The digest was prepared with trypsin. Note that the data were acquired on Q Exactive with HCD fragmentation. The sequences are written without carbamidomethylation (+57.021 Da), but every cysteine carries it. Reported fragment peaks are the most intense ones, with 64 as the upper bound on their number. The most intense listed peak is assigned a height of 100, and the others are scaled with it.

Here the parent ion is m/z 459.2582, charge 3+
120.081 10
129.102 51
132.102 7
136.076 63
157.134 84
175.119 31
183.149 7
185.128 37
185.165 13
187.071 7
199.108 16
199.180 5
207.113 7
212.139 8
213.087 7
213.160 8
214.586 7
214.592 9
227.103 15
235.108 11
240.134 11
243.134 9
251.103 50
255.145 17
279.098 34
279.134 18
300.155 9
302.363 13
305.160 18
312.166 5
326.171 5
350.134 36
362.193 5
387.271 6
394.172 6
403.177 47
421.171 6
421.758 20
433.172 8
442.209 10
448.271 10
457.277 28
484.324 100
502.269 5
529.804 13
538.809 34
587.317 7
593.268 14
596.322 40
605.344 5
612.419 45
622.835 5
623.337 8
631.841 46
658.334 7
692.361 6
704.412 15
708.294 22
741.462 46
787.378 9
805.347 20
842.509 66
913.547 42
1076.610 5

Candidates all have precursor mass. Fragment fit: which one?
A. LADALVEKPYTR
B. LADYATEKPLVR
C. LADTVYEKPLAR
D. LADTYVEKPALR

Answer: B
Number of matched b and y ions: 7 for A, 15 for B, 7 for C and 7 for D.

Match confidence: near certain
Matched peaks: 136.08 imm Y, 157.13 a2, 175.12 y1, 185.13 b2, 185.17 int LV-CO, 187.07 int AD, 207.11 int YA-CO, 213.16 int LV, 235.11 int YA, 251.10 int DY-CO, 279.10 int DY, 300.16 b3, 350.13 int ADY, 387.27 y3, 421.17 int ADYA, 421.76 y7²⁺, 448.27 y8-H2O²⁺, 457.28 y8²⁺, 484.32 y4, 529.80 y9-H2O²⁺, 538.81 y9²⁺, 587.32 y10-H2O²⁺, 596.32 y10²⁺, 612.42 y5, 622.84 y11-H2O²⁺, 623.34 y11-H2O²⁺+i, 631.84 y11²⁺, 741.46 y6, 842.51 y7, 913.55 y8, 1076.61 y9